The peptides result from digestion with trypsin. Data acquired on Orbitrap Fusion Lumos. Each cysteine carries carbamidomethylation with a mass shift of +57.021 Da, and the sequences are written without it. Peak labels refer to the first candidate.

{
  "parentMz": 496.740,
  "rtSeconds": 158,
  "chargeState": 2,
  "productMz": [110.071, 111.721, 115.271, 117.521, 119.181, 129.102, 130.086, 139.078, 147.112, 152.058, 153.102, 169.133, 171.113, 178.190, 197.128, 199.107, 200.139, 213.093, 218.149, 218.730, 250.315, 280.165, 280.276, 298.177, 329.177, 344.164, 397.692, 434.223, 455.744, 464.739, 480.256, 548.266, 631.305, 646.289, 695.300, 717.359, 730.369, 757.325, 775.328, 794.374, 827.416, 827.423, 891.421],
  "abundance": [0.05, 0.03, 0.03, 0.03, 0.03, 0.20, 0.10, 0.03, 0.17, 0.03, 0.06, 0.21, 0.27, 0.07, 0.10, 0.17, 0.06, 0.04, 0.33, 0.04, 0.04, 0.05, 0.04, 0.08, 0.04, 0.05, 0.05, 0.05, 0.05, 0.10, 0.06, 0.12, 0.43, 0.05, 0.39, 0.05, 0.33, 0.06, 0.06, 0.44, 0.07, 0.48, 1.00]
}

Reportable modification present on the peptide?
Yes, it has oxidation on M4.

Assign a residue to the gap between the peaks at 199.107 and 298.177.
The separation is 99.070, consistent with valine (V) at residue mass 99.068.

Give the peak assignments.
ion	m/z
y1	147.112
y2	218.149
y4	434.223
y5	548.266
y6	695.300
y7	794.374
y7^2	397.692
y8	891.421
b2	199.107
b3	298.177
b6	646.289
b7	775.328
y1-H2O	129.102
y1-NH3	130.086
y2-H2O	200.139
y6-CH4SO	631.305
y7-CH4SO	730.369
y8-CH4SO	827.423
b3-H2O	280.165
a2	171.113
precursor-CH4SO^2	464.739
internal PV-CO	169.133
internal PV	197.128
internal PVM(ox)	344.164

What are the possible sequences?
TPVM(ox)NSEAK 99%

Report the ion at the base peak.
At m/z 891.421: y8, corresponding to the last 8 residues (PVMNSEAK), charge 1+.

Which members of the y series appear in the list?
y1, y2, y4, y5, y6, y7 and y8.

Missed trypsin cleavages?
No, none.

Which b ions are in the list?
b2, b3, b6 and b7.